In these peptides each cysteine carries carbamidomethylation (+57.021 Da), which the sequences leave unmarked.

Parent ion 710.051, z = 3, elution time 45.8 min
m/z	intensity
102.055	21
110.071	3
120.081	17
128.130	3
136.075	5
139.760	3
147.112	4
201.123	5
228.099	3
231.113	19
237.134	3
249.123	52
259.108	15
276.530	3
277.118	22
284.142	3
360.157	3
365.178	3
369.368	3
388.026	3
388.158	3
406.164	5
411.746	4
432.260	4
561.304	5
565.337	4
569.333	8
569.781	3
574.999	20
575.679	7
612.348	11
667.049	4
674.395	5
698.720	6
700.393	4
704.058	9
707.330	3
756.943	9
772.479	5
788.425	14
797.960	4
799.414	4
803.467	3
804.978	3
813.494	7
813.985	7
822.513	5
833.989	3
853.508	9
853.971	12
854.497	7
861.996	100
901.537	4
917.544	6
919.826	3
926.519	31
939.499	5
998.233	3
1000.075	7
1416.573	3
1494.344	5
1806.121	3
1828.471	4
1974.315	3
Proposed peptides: {"EFEPLLRVDQLNLEREK": "very high, 99%"}
Modifications: none; Intensity explained: 59%; Bond coverage: 10 of 16; Protein: Phosphatidylinositol 3,4,5-trisphosphate 5-phosphatase 2 (INPPL1, O15357); Location: 627-643; Protein's organism: Homo sapiens; Precursor neutral mass: 2127.131 Da
Assignments:
102.055	21	a1
110.071	3	?
120.081	17	imm F
128.130	3	?
136.075	5	?
139.760	3	?
147.112	4	y1
201.123	5	?
228.099	3	?
231.113	19	?
237.134	3	?
249.123	52	a2
259.108	15	b2-H2O
276.530	3	?
277.118	22	b2
284.142	3	?
360.157	3	?
365.178	3	?
369.368	3	?
388.026	3	?
388.158	3	b3-H2O
406.164	5	b3
411.746	4	?
432.260	4	y3
561.304	5	y4
565.337	4	?
569.333	8	?
569.781	3	?
574.999	20	?
575.679	7	?
612.348	11	?
667.049	4	?
674.395	5	y5
698.720	6	?
700.393	4	y11(2+)
704.058	9	p-H2O(3+)
707.330	3	?
756.943	9	y12(2+)
772.479	5	?
788.425	14	y6
797.960	4	?
799.414	4	?
803.467	3	?
804.978	3	y13-NH3(2+)
813.494	7	?
813.985	7	?
822.513	5	?
833.989	3	?
853.508	9	?
853.971	12	?
854.497	7	?
861.996	100	y14(2+)
901.537	4	?
917.544	6	?
919.826	3	?
926.519	31	y15(2+)
939.499	5	?
998.233	3	?
1000.075	7	y16(2+)
1416.573	3	?
1494.344	5	?
1806.121	3	?
1828.471	4	?
1974.315	3	?

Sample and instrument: The sample was taken from Homo sapiens. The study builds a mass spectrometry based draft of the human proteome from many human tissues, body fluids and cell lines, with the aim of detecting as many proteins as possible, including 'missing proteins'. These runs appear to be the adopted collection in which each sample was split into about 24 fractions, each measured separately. Proteins were digested with trypsin. Frag. method: HCD.